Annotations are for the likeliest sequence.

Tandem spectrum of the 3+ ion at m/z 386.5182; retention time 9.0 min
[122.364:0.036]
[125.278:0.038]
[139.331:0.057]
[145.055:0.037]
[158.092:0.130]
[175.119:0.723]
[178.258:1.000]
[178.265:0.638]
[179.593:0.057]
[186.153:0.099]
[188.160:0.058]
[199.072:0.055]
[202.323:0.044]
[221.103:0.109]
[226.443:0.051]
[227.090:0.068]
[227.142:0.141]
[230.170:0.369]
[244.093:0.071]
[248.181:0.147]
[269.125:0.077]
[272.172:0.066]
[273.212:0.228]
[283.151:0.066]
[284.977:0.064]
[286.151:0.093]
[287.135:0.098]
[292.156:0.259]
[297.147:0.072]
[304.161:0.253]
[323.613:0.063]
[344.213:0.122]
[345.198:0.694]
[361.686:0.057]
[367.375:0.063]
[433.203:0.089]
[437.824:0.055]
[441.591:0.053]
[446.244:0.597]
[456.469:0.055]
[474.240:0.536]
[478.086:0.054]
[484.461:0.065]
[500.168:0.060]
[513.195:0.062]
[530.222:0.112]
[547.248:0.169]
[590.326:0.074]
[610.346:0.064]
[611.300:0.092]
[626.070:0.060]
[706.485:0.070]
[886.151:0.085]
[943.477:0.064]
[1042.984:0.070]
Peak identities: 158.09: y1-NH3, 175.12: y1, 230.17: tag ion, 244.09: int. NE, 286.15: y2-H2O, 287.14: y2-NH3, 297.15: b3-H2O²⁺, 304.16: y2, 345.20: b1, 433.20: y3, 446.24: a2, 474.24: b2, 530.22: y4-NH3, 547.25: y4, 611.30: b3
Peptide call: (tmt)-DEHNEER, 0.99
Molecular formula: C43[13C]4H73N14[15N]O19 | Calculated mass: 1156.5312 Da | Error: +1.4 ppm | Backbone bonds with an ion: 6 of 6 | Residues whose order the peaks leave open: none

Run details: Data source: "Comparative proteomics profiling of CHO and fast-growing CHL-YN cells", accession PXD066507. Species of origin: Cricetulus griseus. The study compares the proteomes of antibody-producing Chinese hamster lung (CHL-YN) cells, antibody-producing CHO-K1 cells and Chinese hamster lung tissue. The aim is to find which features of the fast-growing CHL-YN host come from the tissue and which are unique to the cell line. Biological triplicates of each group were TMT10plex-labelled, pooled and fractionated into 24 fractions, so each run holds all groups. Protease: trypsin. Mass spectrometer Orbitrap Fusion Lumos, fragmentation HCD.